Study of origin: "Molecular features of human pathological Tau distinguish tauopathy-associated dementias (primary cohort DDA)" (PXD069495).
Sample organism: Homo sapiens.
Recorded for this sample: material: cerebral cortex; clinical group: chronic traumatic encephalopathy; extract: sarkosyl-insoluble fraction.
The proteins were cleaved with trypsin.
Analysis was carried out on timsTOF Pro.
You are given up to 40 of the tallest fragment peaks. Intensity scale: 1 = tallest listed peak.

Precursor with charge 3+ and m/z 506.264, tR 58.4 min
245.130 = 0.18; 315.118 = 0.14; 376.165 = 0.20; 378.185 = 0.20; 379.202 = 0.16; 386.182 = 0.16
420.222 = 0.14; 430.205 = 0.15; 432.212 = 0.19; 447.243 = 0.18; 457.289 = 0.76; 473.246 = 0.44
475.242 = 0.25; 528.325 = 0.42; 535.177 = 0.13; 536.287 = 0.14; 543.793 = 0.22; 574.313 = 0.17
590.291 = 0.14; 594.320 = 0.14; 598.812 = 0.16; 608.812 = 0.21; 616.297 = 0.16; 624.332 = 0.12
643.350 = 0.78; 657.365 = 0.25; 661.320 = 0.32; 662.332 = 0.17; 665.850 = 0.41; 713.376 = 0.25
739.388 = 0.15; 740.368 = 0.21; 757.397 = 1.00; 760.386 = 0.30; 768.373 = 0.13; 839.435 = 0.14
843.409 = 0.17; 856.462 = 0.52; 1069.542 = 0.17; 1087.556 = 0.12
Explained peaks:
* 245.130 = int. PF
* 378.185 = int. FMV
* 379.202 = y7++
* 420.222 = y8-NH3++
* 457.289 = y4
* 528.325 = y5
* 543.793 = y10++
* 608.812 = y11-NH3++
* 643.350 = y6
* 661.320 = b5
* 665.850 = y12++
* 739.388 = y7-H2O
* 740.368 = y7-NH3
* 757.397 = y7
* 760.386 = b6
* 839.435 = y8-NH3
* 856.462 = y8
* 1069.542 = y10-NH3
Candidate: WPFMVVNDAGRPK, confident
Modifications: none
Calculated monoisotopic mass: 1515.7657 Da
Matched intensity: 61%
Cleavages seen: 7 of 12
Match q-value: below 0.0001
Protein match: Heat shock cognate 71 kDa protein (HSPA8, P11142)
Residues: 90-102
Species: Homo sapiens
Precursor neutral mass: 1515.770 Da